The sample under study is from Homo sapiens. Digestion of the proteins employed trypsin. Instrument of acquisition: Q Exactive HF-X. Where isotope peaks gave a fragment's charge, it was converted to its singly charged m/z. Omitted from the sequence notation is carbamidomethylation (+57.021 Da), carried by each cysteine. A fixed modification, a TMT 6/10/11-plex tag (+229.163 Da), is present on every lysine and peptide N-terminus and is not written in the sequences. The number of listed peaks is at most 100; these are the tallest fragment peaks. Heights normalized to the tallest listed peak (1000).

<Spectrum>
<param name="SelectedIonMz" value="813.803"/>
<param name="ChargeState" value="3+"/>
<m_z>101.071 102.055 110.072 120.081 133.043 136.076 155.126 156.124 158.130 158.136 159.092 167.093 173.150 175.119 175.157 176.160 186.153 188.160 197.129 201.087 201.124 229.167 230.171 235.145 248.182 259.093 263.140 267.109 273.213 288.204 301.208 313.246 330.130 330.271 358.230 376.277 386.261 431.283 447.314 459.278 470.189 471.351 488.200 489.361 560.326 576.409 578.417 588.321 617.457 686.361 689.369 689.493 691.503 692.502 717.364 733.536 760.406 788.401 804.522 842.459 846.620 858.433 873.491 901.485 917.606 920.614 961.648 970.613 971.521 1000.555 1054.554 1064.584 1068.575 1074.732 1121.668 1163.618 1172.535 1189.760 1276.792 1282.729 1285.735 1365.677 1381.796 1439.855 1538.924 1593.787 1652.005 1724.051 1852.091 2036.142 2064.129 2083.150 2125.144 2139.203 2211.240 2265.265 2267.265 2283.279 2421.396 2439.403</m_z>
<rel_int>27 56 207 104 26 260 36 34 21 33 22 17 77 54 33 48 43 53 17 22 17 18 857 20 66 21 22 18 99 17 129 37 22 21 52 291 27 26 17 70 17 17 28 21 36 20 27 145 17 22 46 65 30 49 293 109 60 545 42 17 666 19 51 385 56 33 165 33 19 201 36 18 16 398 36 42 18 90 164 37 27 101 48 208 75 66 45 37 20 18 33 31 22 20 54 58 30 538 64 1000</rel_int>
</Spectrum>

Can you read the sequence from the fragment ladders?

Neutral precursor mass: 2438.387 Da, from m/z 813.803 at charge 3+.

Series: y; read from: C-terminus; start: water plus a proton (19.018):
y1 376.277: +357.259 = K(+229.16)
y2 733.536: +357.259 = K(+229.16)
y3 846.620: +113.084 = L/I
y4 961.648: +115.028 = D
y5 1074.732: +113.084 = L/I
y6 1189.760: +115.028 = D
y7 1276.792: +87.032 = S
y8 1439.855: +163.063 = Y
y9 1538.924: +99.069 = V
y10 1652.005: +113.081 = L/I
y12 1852.091: +200.086 = a mass that would fit A + E
y(n) 2139.203: +287.112 = a mass that would fit T + W
What is left from the last y ion to MH+: 300.19 = A with the terminal +229.16

From the N-terminus, the b series, with one proton (1.007) as its origin:
b1 301.208: +300.201 = A with the terminal +229.16
b2 358.230: +57.022 = G
b3 459.278: +101.048 = T
b4 588.321: +129.043 = E
b5 717.364: +129.043 = E
b6 788.401: +71.037 = A
b7 901.485: +113.084 = L/I
b8 1000.555: +99.070 = V
b9 1163.618: +163.063 = Y
b11 1365.677: +202.059 = a mass that would fit A + M, or D + S
b13 1593.787: +228.110 = a mass that would fit D + L/I, or E + V, or M + P
b15 2064.129: +470.342 = a mass that would fit K(+229.16) + L/I
Step from the final b ion to the whole peptide (MH+ - H2O): 357.25 = K(+229.16)

The peptide in the match is AGTEEAIVYSDIDLKK, at 2438.388 Da by calculation. These steps cannot tell L from I.

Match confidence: almost certain, 99%
Peak annotations:
2439.403: p+
230.171: intact tag
846.620: y3+
788.401: b6+
1074.732: y5+
901.485: b7+
717.364: b5+
376.277: y1+
136.076: imm Y
1439.855: y8+
1000.555: b8+
961.648: y4+
1276.792: y7+
588.321: b4+
301.208: b1+
733.536: y2+
1365.677: b11+
273.213: a1+
1189.760: y6+
1538.924: y9+
459.278: b3+
1593.787: b13+
760.406: a6+
102.055: imm E
358.230: b2+
873.491: a7+
689.369: a5+
1652.005: y10+
1163.618: b9+
560.326: a4+
2064.129: b15+
431.283: a3+
330.130: int EEA
263.140: int VY
201.087: int EA
259.093: int EE
235.145: int VY-CO
1852.091: y12+
2139.203: y15+
2036.142: a15+
471.351: int LK